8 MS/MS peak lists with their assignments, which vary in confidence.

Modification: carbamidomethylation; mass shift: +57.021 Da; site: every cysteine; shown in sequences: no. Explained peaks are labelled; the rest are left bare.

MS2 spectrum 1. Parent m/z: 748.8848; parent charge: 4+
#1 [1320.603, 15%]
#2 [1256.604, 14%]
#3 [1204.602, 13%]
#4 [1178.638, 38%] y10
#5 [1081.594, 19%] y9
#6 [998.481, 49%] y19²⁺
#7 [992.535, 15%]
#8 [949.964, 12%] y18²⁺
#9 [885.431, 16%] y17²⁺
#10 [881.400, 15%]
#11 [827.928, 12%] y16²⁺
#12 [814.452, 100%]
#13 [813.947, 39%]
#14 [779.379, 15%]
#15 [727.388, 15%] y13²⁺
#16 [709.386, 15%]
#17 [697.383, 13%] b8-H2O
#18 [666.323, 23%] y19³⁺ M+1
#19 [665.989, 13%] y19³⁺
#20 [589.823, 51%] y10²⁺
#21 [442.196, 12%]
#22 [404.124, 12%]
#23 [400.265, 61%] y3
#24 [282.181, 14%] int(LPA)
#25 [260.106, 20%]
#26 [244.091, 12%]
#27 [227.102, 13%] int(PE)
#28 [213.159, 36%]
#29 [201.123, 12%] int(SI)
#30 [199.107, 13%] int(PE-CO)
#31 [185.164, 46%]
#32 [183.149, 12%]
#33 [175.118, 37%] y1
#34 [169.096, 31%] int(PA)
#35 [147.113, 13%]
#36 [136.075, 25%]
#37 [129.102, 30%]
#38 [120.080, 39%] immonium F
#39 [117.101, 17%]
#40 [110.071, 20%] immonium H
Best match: AAGSITTLPALPEDGGSGAFPPGHFKDPKR selected as M+1
Confidence in the match: 90%
Competing matches: none in contention
Residues the ladder does not order: A1-L11, G15-S17, G18-F20, P22-D27, P28-K29

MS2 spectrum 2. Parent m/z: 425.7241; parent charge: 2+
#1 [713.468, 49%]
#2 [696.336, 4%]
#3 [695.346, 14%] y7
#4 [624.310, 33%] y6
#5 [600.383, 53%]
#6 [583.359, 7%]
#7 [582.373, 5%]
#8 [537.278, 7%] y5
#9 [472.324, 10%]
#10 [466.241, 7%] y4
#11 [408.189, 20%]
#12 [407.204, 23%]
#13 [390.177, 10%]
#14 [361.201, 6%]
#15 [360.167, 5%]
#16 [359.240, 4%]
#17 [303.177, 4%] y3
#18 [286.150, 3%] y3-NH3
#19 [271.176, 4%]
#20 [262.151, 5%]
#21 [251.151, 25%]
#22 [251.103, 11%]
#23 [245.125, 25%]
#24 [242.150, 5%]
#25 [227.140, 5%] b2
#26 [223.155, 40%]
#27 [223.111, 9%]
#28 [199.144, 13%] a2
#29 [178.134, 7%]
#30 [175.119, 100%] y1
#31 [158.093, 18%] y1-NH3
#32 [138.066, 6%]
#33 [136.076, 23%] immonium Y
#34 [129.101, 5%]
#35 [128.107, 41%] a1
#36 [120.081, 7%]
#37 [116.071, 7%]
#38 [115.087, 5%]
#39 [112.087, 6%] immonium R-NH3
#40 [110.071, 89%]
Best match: [+42.0106]-LASAYGAR
Confidence in the match: 90%
Competing matches: none in contention
Residues the ladder does not order: G6-A7

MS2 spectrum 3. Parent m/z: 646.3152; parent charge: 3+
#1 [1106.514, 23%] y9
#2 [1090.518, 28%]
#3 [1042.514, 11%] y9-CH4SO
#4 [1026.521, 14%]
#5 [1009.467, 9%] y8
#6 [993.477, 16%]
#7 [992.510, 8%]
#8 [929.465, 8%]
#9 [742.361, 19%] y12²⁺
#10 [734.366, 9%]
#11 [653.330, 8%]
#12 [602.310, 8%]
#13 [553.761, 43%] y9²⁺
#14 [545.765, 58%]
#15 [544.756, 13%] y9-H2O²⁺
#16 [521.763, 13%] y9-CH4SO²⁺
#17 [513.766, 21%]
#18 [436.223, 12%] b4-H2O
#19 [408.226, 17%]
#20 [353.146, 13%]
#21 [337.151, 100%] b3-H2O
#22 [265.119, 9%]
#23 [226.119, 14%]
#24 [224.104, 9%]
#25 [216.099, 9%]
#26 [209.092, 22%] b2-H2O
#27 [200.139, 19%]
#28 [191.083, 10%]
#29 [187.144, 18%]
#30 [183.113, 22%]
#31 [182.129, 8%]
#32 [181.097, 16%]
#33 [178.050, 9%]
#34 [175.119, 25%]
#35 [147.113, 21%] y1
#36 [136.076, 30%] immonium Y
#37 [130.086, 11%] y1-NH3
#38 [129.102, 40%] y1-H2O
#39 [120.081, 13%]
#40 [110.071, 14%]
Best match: EPQVYTLPP[+15.9949]SREEM[+15.9949]TK
Confidence in the match: 20%
Competing matches: EPQVYTLP[+15.9949]PSREEM[+15.9949]TK, probability 15%; anything else, probability 65%
The fragments leave the site open.

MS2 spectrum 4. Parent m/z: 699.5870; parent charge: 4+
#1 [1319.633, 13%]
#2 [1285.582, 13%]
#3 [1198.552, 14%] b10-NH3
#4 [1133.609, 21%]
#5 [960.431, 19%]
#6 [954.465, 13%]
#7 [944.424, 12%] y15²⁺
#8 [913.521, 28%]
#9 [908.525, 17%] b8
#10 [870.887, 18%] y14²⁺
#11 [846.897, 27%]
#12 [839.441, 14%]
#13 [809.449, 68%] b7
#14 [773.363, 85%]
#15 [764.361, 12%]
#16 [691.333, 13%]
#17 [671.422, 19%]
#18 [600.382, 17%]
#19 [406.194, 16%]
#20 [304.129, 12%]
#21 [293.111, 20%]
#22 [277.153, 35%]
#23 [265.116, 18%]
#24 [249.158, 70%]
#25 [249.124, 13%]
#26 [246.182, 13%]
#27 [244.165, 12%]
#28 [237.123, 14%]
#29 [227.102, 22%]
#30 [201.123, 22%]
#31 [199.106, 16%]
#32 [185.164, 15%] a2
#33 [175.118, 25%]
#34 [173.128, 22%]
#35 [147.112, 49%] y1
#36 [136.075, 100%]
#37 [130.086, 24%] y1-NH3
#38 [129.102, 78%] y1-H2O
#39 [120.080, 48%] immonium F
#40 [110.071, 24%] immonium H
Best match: LVRPEVDVM[+15.9949]CTAFHDN[+0.9840]EETFLKK
Confidence in the match: 45%
Competing matches: anything else, probability 55%

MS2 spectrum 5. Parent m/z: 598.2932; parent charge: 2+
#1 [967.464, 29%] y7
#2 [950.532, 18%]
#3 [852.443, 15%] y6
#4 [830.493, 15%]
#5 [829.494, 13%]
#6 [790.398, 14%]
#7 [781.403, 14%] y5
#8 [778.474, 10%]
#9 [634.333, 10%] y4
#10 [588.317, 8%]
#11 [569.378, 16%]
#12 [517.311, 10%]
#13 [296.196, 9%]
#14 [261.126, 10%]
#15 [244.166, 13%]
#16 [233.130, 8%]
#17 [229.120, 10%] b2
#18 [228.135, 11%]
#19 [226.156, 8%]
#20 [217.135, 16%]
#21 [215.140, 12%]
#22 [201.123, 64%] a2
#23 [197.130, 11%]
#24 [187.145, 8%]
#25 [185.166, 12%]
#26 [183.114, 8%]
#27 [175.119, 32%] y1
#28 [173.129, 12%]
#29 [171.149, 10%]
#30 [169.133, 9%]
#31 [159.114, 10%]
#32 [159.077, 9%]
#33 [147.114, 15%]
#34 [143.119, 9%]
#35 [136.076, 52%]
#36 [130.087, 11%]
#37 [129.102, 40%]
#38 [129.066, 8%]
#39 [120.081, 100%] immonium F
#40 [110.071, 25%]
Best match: DIDAFW[+31.9898]LQR
Confidence in the match: 85%
Competing matches: anything else, probability 15%
Residues the ladder does not order: D1-I2, W6-Q8

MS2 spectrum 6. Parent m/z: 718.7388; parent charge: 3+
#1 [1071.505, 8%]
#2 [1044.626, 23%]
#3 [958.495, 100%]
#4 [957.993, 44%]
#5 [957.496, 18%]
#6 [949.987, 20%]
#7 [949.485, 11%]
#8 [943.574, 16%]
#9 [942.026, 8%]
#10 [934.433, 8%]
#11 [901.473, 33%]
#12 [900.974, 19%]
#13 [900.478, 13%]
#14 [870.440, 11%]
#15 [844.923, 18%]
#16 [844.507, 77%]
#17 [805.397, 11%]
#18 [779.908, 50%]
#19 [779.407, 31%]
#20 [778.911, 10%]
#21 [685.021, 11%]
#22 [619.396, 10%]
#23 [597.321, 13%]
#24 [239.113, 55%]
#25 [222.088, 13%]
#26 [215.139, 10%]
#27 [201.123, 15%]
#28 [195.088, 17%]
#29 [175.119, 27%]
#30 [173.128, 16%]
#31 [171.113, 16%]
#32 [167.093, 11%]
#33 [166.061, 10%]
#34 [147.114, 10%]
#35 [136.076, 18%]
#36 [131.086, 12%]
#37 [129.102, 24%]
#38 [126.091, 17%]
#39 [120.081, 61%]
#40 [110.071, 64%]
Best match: unknown

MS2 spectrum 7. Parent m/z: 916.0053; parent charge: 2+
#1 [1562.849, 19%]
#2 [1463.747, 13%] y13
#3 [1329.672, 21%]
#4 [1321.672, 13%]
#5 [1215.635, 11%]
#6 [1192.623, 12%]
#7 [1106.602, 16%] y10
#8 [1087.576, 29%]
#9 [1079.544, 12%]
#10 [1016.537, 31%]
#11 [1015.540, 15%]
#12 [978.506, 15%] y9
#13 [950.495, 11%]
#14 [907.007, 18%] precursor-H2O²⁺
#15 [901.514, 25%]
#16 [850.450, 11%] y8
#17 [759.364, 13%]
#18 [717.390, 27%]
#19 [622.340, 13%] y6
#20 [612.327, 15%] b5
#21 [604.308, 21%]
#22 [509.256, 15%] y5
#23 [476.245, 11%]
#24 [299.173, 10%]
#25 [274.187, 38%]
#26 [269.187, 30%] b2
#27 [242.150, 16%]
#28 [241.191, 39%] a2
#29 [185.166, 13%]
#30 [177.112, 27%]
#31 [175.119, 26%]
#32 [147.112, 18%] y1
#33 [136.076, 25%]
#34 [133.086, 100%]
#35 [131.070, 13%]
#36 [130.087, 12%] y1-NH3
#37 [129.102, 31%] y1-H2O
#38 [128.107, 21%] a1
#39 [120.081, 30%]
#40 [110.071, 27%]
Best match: [+42.0106]-IIVDELKQEVISTSSK
Confidence in the match: 85%
Competing matches: anything else, probability 15%
Residues the ladder does not order: I1-I2, D4-E5, E9-V10, S12-S15

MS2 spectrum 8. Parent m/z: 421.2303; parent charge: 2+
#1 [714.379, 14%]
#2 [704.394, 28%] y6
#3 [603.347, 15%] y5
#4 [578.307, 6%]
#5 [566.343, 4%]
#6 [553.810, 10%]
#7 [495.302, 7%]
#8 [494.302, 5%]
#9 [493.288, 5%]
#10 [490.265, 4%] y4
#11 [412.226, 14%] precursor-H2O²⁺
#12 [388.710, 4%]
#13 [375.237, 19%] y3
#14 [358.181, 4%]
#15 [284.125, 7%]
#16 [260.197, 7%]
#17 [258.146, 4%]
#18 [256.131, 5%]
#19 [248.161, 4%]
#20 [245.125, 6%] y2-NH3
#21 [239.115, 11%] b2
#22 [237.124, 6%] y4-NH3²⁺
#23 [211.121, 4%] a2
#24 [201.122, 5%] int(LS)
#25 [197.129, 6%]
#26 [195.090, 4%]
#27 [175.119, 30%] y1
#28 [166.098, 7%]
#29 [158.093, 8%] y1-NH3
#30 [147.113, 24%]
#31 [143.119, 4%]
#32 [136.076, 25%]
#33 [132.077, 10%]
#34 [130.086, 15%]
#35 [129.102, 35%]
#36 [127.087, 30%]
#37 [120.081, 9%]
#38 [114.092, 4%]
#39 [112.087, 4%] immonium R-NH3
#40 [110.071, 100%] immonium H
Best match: HTLDLSR
Confidence in the match: 99%
Competing matches: none in contention
Termini: one end was not made by the enzyme | Residues the ladder does not order: L5-S6

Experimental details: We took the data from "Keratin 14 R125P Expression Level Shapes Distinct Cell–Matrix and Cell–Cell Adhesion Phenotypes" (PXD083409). The sample is from Homo sapiens. The study asks how the expression level of the dominant keratin 14 R125P mutation, which causes epidermolysis bullosa simplex, reshapes the adhesome and matrisome. Integrin adhesion complexes were isolated from isogenic human keratinocyte lines expressing defined ratios of wild-type and mutant K14 and quantified by label-free spectral-count proteomics. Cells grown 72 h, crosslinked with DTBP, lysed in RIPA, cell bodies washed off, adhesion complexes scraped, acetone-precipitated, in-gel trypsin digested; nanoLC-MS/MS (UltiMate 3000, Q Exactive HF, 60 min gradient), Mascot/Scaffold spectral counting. Peptides were produced with trypsin as the protease. The mass spectrometer used for acquisition was Q Exactive HF.